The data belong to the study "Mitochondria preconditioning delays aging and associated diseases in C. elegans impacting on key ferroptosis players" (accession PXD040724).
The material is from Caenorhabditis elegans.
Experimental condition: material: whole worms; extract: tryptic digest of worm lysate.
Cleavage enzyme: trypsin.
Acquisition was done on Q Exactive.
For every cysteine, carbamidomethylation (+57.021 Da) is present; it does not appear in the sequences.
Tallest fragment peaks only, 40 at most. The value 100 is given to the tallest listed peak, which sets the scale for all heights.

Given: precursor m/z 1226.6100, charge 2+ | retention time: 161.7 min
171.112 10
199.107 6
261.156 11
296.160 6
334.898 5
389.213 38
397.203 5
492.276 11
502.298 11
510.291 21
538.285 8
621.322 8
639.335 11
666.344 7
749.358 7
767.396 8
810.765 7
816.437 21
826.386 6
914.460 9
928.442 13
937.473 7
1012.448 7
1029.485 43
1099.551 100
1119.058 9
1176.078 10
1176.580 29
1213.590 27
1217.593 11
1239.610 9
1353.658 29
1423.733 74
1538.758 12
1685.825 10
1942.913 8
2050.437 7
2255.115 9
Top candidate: TPPTLEQFDPLNPGEWQLGAGGK
Probability: 0.99
Intensity explained: 88%; Bonds covered: 15 of 22; Protein match: KASH (Klarsicht/ANC-1/Syne Homology) Domain Protein (kdp-1, Q95PZ1); Location: 31-53; Species: Caenorhabditis elegans; Residues the ladder does not order: P10-L11, P13-E15, W16-Q17, G19-A20, G21-K23
Peak labels:
171.112 10 a2
199.107 6 b2
261.156 11 y3
296.160 6 b3
334.898 5 unassigned
389.213 38 y5
397.203 5 b4
492.276 11 b5-H2O
502.298 11 y6
510.291 21 b5
538.285 8 internal PPTLE
621.322 8 b6-H2O
639.335 11 b6
666.344 7 internal PPTLEQ
749.358 7 unassigned
767.396 8 b7
810.765 7 unassigned
816.437 21 y8
826.386 6 unassigned
914.460 9 b8
928.442 13 y9-NH3
937.473 7 unassigned
1012.448 7 b9-NH3
1029.485 43 b9
1099.551 100 y11
1119.058 9 y21-NH3++
1176.078 10 y22++
1176.580 29 unassigned
1213.590 27 y12
1217.593 11 precursor-H2O++
1239.610 9 b11
1353.658 29 b12
1423.733 74 y14
1538.758 12 y15
1685.825 10 y16
1942.913 8 y18
2050.437 7 unassigned
2255.115 9 unassigned